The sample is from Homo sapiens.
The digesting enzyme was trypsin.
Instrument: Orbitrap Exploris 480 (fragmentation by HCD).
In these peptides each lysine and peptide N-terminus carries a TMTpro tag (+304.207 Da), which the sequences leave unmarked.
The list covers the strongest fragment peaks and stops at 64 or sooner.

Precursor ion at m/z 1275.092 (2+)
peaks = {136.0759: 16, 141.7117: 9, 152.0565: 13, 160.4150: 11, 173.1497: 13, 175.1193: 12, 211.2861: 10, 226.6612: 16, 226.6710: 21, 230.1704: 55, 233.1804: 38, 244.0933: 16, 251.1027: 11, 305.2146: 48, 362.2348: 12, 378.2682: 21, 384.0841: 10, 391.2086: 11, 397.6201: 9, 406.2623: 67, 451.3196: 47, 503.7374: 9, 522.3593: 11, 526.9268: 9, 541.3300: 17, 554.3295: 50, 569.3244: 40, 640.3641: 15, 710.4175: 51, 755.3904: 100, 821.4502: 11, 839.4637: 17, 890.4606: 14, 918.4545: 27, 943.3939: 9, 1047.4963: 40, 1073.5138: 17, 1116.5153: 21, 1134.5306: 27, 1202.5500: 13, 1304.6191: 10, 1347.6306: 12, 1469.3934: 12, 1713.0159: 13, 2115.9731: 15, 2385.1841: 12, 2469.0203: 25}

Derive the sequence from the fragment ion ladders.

At charge 2+, a precursor m/z of 1275.092 gives a neutral mass of 2548.169 Da.

y ions in order from the C-terminus, measured from water plus a proton (19.018):
y1 451.3196: +432.3018 = K(+304.21)
y2 554.3295: +103.0099 = C
y? 710.4175: +156.0880 = a gap, perhaps R, or G + V
y? 839.4637: +129.0462 = E
y? 1073.5138: +234.0501 = a gap, perhaps C + M, or M(+15.99) + S
y? 1202.5500: +129.0362 = E
Subtracting the last y ion from MH+: 1346.63 = a gap of unknown composition

b ions in order from the N-terminus, measured from a proton (1.007):
b1 406.2623: +405.2550 = T with the terminal +304.21
b2 569.3244: +163.0621 = Y
b3 640.3641: +71.0397 = A
b4 755.3904: +115.0263 = D
b5 918.4545: +163.0641 = Y
b6 1047.4963: +129.0418 = E
b7 1134.5306: +87.0343 = S
b9 1347.6306: +213.1000 = a gap, perhaps N + V

These singly charged ions give only part of the sequence: TYADYES<213.1000>E<234.0501>E<156.0880>CK.

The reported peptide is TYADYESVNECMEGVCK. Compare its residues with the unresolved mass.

The gap of 213.1000 is VN, calculated 213.111.
The gap of 234.0501 is CM, calculated 234.050.
The gap of 156.0880 is GV, calculated 156.090.
The peptide's calculated mass is 2548.178 Da.

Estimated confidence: almost certain
Ion assignments:
- b4, 755.3904
- b1, 406.2623
- y4, 710.4175
- y2, 554.3295
- tag ion, 305.2146
- y1, 451.3196
- b6, 1047.4963
- b2, 569.3244
- b5, 918.4545
- b7, 1134.5306
- a1, 378.2682
- b7-H2O, 1116.5153
- y7, 1073.5138
- a2, 541.3300
- y5, 839.4637
- imm(Y), 136.0759
- int NE, 244.0933
- b3, 640.3641
- a5, 890.4606
- y8, 1202.5500
- b9, 1347.6306
- y5-H2O, 821.4502